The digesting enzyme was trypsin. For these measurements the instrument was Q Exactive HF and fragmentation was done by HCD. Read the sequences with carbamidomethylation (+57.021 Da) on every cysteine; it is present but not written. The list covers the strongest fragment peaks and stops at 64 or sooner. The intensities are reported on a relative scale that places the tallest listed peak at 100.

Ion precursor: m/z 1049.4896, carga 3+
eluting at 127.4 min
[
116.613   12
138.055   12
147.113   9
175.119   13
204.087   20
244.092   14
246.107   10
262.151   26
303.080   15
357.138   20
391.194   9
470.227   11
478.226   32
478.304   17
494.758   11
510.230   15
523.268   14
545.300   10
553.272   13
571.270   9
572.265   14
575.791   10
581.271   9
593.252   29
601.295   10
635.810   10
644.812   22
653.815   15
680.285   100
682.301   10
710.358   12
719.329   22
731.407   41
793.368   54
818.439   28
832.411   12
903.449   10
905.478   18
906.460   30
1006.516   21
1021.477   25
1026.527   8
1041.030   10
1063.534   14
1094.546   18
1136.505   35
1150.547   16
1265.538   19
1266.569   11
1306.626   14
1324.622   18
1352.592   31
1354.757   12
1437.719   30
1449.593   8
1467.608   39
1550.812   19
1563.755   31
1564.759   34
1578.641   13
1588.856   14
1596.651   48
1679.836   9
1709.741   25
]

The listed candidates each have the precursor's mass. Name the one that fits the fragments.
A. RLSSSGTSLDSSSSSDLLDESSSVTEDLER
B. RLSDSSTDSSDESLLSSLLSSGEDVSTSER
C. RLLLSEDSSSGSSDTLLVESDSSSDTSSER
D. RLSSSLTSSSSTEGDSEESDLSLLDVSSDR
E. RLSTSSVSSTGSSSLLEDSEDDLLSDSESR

E fits best.

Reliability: 0.99
Peak assignments:
175.12 → y1
262.15 → y2
391.19 → y3
478.23 → y4
593.25 → y5
680.29 → y6
793.37 → y7
906.46 → y8
1021.48 → y9
1136.51 → y10
1265.54 → y11
1352.59 → y12
1467.61 → y13
1596.65 → y14
1709.74 → y15
545.30 → b5
731.41 → b7
818.44 → b8
905.48 → b9
1006.52 → b10
1063.53 → b11
575.79 → b12^2
1324.62 → b14
1437.72 → b15
1550.81 → b16
1679.84 → b17
1449.59 → y13-H2O
1578.64 → y14-H2O
494.76 → b10-H2O^2
523.27 → b11-H2O^2
1306.63 → b14-H2O
653.82 → b14-H2O^2
710.36 → b15-H2O^2
246.11 → internal-STG